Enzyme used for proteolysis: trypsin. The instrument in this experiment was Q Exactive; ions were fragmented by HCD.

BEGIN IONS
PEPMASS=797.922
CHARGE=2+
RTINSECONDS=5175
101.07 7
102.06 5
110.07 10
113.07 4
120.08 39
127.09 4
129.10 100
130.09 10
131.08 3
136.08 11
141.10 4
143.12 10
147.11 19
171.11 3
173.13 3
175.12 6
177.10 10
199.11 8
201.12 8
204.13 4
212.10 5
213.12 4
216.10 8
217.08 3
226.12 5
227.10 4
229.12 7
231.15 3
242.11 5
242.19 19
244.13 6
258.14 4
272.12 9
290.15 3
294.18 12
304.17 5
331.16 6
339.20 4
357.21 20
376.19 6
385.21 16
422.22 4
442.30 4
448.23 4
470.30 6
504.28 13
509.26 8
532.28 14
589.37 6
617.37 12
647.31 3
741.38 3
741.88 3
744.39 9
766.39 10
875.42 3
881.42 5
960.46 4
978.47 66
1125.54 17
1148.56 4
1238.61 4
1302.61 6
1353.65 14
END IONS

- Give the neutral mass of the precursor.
  By the relation M = (m/z − 1.00728) × 2, M is 1593.829 Da.

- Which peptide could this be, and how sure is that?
  1. IKDLFPDGSISSSTK: 99%

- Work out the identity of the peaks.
  120.08 [imm. F] | 129.10 [y(1)-H2O] | 130.09 [y(1)-NH3] | 147.11 [y(1)] | 173.13 [internal SI-CO] | 201.12 [internal SI] | 229.12 [internal DL] | 242.19 [b(2)] | 244.13 [internal KD] | 258.14 [internal GSI] | 339.20 [b(3)-H2O] | 357.21 [b(3)] | 376.19 [internal DLF] | 422.22 [y(4)] | 442.30 [a(4)] | 470.30 [b(4)] | 504.28 [internal KDLF] | 509.26 [y(5)] | 589.37 [a(5)] | 617.37 [b(5)] | 741.38 [y(14)^2+] | 741.88 [y(14)^2+ 13C] | 766.39 [y(8)] | 881.42 [y(9)] | 960.46 [y(10)-H2O] | 978.47 [y(10)] | 1125.54 [y(11)] | 1353.65 [y(13)]

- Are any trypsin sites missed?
  The number of missed sites is 1: after K2.

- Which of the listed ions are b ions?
  b2, b3, b4 and b5.

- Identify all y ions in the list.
  y1, y4, y5, y8, y9, y10, y11, y13 and y14.

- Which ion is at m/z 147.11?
  The m/z 147.11 peak is y(1), meaning the last residue (K), charge 1+.